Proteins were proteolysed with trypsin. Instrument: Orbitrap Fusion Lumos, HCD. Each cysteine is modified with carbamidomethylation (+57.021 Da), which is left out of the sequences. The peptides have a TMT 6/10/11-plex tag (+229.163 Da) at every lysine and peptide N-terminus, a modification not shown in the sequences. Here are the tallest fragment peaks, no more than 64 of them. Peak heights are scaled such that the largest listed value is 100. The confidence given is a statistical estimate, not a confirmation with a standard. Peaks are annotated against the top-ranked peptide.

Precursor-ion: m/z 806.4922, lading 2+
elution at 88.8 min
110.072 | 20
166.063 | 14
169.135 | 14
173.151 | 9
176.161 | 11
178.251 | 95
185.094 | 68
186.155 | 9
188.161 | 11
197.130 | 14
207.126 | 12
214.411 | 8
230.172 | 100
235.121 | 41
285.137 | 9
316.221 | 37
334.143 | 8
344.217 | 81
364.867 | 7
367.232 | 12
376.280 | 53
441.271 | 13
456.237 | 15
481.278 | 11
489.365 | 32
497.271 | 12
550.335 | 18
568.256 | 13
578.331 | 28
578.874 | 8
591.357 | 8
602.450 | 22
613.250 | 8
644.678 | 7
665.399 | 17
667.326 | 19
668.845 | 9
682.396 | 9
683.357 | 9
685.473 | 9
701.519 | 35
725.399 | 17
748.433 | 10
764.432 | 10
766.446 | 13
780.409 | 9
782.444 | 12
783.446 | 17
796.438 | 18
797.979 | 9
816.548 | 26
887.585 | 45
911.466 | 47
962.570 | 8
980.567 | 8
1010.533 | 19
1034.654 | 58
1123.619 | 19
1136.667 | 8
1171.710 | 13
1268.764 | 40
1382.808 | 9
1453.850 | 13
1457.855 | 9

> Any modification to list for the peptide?
No, none to report.

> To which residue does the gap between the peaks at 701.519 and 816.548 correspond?
The gap amounts to 115.029; the matching residue is aspartate (D) at residue mass 115.027.

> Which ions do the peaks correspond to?
230.17 = tag ion, 344.22 = b1, 1034.65 = y7, 376.28 = y1, 911.47 = b6, 887.59 = y6, 235.12 = PH internal, 1268.76 = y9, 316.22 = a1, 701.52 = y4, 489.37 = y2, 578.33 = b3, 816.55 = y5, 602.45 = y3, 110.07 = imm H, 1123.62 = b8, 667.33 = PHFADV internal, 1010.53 = b7, 550.34 = a3, 796.44 = b5, 725.40 = b4, 456.24 = b6^2+, 1171.71 = y8, 441.27 = b2, 568.26 = PHFAD internal, 207.13 = PH-28 internal, 285.14 = HF internal, 797.98 = p-17^2+, 334.14 = FAD internal

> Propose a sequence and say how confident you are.
- NPHFADVLLK - 99%

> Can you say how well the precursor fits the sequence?
Compared with the calculated m/z (806.4848), the error amounts to +9.2 ppm.

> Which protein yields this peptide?
Lipid II isoglutaminyl synthase (glutamine-hydrolyzing) subunit GatD (gatD, B8G284), residues 207 to 216.

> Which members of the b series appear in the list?
b1, b2, b3, b4, b5, b6, b7 and b8.